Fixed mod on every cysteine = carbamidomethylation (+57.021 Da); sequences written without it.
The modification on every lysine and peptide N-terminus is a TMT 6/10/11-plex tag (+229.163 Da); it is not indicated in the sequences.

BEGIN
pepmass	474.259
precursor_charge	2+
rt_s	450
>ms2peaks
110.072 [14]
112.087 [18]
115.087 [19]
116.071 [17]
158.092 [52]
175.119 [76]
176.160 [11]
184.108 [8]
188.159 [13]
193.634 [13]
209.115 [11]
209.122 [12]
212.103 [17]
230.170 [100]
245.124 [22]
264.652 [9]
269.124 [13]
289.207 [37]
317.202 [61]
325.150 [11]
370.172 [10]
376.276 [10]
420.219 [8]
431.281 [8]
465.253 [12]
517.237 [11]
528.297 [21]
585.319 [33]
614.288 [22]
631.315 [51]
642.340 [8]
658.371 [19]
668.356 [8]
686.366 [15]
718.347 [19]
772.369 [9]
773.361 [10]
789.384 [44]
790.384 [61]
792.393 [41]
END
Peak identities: 230.170 tag ion | 175.119 y1 | 317.202 b1 | 158.092 y1-NH3 | 631.315 y6 | 289.207 a1 | 585.319 b4 | 614.288 y6-NH3 | 245.124 y2-NH3 | 528.297 b3 | 658.371 a5 | 112.087 imm(R-NH3) | 212.103 internal PN | 686.366 b5 | 269.124 internal PNG | 465.253 precursor-H2O^2 | 517.237 y5-NH3 | 370.172 internal PNGT | 420.219 y4 | 668.356 b5-H2O | 184.108 internal PN-CO
Call: SPNGTSR
Match probability: 0.99
Modified residues: only the fixed ones
Elemental formula: C35[13C]4H67N12[15N]O14
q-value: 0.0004
Source protein: Nucleoporin p54 (NUP54, Q7Z3B4)
Position in protein: 248-254

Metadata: Organism of origin: Homo sapiens. Conditions of this sample: run type: fraction series; material: cells; fraction: 2. The digest was prepared with trypsin. Spectra were acquired by HCD fragmentation; the instrument was Q Exactive HF.